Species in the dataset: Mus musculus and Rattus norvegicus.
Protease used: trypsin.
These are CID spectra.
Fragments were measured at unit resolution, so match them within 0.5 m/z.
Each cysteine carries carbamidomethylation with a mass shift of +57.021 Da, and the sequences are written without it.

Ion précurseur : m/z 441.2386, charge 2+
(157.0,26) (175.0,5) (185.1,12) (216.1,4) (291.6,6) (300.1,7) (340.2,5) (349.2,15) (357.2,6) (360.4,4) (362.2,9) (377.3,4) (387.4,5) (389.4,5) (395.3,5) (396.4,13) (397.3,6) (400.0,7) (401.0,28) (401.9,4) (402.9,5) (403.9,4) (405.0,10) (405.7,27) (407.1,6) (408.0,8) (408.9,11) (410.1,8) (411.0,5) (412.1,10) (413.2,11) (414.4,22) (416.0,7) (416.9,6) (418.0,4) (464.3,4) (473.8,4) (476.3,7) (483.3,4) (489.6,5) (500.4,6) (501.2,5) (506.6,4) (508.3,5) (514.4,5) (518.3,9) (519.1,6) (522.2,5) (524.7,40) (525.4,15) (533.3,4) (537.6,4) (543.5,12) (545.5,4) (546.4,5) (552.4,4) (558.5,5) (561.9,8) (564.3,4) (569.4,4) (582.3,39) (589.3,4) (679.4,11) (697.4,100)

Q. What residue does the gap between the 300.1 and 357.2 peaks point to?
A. The observed gap, 57.1, agrees with the residue mass of glycine (G), 57.0.

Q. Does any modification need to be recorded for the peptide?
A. No modifications to list.

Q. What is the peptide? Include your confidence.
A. ALDGYSKK
Estimated probability: 99%

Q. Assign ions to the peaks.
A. y6 (697.4), y5 (582.3), y7++ (405.7), a2 (157.0), y6++ (349.2), y4 (525.4), b2 (185.1), y6-H2O (679.4), y3 (362.2), b3 (300.1), b4 (357.2), y5-H2O (564.3), b6-H2O (589.3)

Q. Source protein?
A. AP-2 complex subunit alpha-1 (Ap2a1, P17426, Mus musculus), residues 49 to 56; it is shared, with other genes numbering 3.

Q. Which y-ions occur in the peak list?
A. y3, y4, y5, y6 and y7.

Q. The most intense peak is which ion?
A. The signal at m/z 697.4 is annotated y6: the last 6 residues (DGYSKK), charge 1+.

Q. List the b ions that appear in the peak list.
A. b2, b3 and b4.